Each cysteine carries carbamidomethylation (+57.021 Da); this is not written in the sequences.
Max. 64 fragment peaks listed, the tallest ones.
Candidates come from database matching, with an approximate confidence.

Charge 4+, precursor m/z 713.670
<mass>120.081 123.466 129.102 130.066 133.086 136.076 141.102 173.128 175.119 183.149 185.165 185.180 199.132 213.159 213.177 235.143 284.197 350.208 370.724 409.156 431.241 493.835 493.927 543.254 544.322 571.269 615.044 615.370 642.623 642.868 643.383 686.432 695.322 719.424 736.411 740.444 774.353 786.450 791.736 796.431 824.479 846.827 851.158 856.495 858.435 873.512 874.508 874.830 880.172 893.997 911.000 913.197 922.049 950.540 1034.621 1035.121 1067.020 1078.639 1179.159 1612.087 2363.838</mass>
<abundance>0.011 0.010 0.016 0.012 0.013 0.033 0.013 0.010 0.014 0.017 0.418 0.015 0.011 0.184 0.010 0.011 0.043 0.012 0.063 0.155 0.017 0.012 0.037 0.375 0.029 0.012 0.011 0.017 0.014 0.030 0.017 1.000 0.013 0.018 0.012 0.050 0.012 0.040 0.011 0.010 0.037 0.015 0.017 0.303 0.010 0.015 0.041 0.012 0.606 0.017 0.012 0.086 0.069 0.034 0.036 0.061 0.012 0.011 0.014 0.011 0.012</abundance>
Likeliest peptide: IVAPISDSPKPPPQRVTLTLPVLNAAR with an M+1 precursor (fairly high, 90%)
Share of listed intensity explained: 50% | Protein match: 6-phosphogluconolactonase (PGLS, O95336) | Residues: 171-197 | Protein's organism: Homo sapiens | Neutral mass: 2850.651 Da (M+1 peak) | Order not shown by the fragments: P4-I5, S6-S8, P9-K10, P12-L20, N24-A26
Peak labels:
- y_1, 175.119
- y_4, 431.241
- y_5, 544.322
- y_6, 643.383
- y_7, 740.444
- y_7(2+), 370.724
- y_16(2+), 873.512
- y_17(2+), 922.049
- y_17(3+), 615.044
- y_19(2+), 1034.621
- y_22(2+), 1179.159
- y_22(3+), 786.450
- y_24(3+), 856.495
- y_24(4+), 642.623
- y_25(3+), 880.172
- y_26(3+), 913.197
- b_2, 213.159
- b_3, 284.197
- a_2, 185.165
- y_24(4+) 13C, 642.868
- y_19(2+) 13C, 1035.121

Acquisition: Sample origin: Homo sapiens. The study asks which proteins released by acute myeloid leukemia blasts, either as soluble secreted factors or in extracellular vesicles such as exosomes, might mediate apoptosis resistance as measured by the Anti-Apoptotic Index. This part holds 10 runs in two series (A and B, five each). The sample: clinical group: acute myeloid leukemia; method: Q Exactive LC-MS/MS. The peptides result from digestion with trypsin. The spectra were recorded with HCD fragmentation.